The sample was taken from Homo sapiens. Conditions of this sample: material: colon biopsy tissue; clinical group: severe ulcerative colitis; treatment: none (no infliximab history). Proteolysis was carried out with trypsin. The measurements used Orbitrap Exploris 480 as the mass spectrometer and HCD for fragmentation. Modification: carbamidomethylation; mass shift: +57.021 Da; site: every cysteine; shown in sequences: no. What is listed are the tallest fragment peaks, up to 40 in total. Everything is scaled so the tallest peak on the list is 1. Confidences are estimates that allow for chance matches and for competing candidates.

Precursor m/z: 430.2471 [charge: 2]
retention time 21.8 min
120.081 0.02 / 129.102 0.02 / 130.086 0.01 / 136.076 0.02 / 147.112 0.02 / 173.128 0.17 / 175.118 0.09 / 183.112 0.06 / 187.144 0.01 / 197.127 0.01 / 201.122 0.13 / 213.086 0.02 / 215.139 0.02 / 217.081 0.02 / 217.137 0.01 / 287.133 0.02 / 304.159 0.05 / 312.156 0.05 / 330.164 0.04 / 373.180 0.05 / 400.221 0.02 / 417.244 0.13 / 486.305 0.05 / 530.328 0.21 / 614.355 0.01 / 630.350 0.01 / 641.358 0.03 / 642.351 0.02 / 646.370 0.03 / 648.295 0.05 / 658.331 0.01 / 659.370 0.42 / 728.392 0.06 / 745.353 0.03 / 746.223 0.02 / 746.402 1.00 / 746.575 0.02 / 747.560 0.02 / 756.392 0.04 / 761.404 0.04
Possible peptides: {"ISELIER": "95%"}
Formula: C37H66N10O13
Theoretical neutral mass: 858.4811 Da
Error: -1.7 ppm
Bonds covered: 6 of 6
Measured neutral mass: 858.480 Da
Order taken from the database: none
Annotation: a2 = 173.128, y1 = 175.118, b2-H2O = 183.112, b2 = 201.122, int(SE) = 217.081, y2-NH3 = 287.133, y2 = 304.159, b3-H2O = 312.156, b3 = 330.164, y3-NH3 = 400.221, y3 = 417.244, y4 = 530.328, y5-H2O = 641.358, y5 = 659.370, y6-H2O = 728.392, y6 = 746.402